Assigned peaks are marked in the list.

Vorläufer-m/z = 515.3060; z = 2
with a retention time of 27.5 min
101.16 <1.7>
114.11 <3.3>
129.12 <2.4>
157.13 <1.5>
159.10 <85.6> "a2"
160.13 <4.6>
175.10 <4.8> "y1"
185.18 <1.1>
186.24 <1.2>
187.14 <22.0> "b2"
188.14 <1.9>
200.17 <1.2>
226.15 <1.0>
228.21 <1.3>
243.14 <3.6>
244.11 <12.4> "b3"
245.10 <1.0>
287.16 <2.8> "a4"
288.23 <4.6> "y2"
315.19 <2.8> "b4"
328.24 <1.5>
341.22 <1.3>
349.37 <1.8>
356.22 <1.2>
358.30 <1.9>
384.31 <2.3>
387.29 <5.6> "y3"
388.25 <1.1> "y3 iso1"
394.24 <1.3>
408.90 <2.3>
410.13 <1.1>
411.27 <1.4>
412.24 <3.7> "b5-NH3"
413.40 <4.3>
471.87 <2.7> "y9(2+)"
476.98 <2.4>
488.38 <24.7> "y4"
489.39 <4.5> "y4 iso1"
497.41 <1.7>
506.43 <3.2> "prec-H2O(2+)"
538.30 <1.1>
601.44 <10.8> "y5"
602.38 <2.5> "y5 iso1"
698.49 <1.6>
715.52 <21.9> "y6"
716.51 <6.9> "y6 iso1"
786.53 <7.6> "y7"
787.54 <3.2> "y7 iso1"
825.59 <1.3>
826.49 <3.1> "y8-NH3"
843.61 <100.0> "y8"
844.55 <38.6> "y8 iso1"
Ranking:
  SVGANLTVLR, probability 99%
Modified residues: none | Monoisotopic mass: 1028.5978 Da | Error: -0.4 ppm | Cleavages seen: 9 of 9 | Protein's organism: Ruminiclostridium cellulolyticum | Precursor neutral mass: 1028.597 Da

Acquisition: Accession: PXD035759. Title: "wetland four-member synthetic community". A four-species synthetic wetland community (cellulolytic fermenter, sulfate reducer, hydrogenotrophic and acetoclastic methanogens) was grown on cellulose for 7 days, with or without daily sulfate addition, to study cross-feeding and the response to sulfate intrusion. Cell pellets lysed in SDS/DTT buffer at 60 °C, TCA/acetone precipitation, filter-aided sample preparation with Trypsin/LysC digestion; 2D-LC-MS/MS, label-free, on an Orbitrap instrument. Sample conditions: organism: Ruminiclostridium cellulolyticum + Desulfovibrio vulgaris + Methanospirillum hungatei + Methanosaeta concilii; strain: H10 + Hildenborough + JF-1 + GP6; material: cells (quad-culture cell pellet); medium: modified VM medium with 10 g/L cellulose. Digest: trypsin. Instrument = LTQ Orbitrap Elite; fragmentation = HCD. Low-resolution MS/MS; allow 0.5 m/z on fragment masses.